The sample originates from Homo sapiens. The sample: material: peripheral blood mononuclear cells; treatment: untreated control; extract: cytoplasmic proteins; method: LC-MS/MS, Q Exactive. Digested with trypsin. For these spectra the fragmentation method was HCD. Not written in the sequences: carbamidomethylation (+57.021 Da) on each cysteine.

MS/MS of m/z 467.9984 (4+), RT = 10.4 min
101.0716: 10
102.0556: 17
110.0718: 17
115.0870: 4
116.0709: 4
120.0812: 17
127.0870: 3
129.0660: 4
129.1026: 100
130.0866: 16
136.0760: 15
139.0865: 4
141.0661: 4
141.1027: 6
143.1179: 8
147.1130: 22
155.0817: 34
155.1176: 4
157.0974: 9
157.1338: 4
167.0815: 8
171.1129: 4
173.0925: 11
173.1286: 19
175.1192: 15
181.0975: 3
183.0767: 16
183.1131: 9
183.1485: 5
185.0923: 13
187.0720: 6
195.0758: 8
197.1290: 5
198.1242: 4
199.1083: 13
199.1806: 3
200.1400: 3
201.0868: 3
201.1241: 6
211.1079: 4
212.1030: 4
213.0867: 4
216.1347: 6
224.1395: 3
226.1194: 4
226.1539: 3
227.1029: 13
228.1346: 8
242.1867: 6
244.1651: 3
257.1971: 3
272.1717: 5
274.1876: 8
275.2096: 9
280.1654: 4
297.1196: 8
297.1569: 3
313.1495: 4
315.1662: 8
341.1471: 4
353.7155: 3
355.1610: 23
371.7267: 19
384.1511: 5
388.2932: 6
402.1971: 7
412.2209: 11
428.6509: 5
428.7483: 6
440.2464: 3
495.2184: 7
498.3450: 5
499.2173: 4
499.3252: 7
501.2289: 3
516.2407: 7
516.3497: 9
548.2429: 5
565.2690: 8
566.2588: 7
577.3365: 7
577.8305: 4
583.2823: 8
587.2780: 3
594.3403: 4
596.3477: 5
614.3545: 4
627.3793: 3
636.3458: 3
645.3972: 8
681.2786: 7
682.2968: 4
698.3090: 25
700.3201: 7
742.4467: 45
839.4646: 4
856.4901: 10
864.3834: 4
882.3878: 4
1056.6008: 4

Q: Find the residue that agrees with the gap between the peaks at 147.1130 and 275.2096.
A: The step is 128.0966; lysine (K) has residue mass 128.0950 and matches it.

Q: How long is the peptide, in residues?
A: Number of residues: 17.

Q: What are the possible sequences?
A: EANSKADPSLNPEQLKK (prob. 0.99)

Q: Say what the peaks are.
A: {"101.07": "Q immonium", "102.06": "a1", "129.10": "y1-H2O", "130.09": "y1-NH3", "147.11": "y1", "173.09": "a2", "183.08": "b2-H2O", "201.09": "b2", "257.20": "y2-H2O", "275.21": "y2", "297.12": "b3-H2O", "315.17": "int. KAD", "341.15": "int. NPE", "355.16": "int. PEQ", "371.73": "y6++", "384.15": "b4-H2O", "388.29": "y3", "402.20": "int. SKAD", "412.22": "int. KADP", "428.75": "y7++", "499.33": "y4-NH3", "516.35": "y4", "577.34": "y10++", "583.28": "b6-H2O", "627.38": "y5-H2O", "645.40": "y5", "698.31": "b7-H2O", "742.45": "y6", "839.46": "y7-NH3", "856.49": "y7", "882.39": "b9-H2O", "1056.60": "y9"}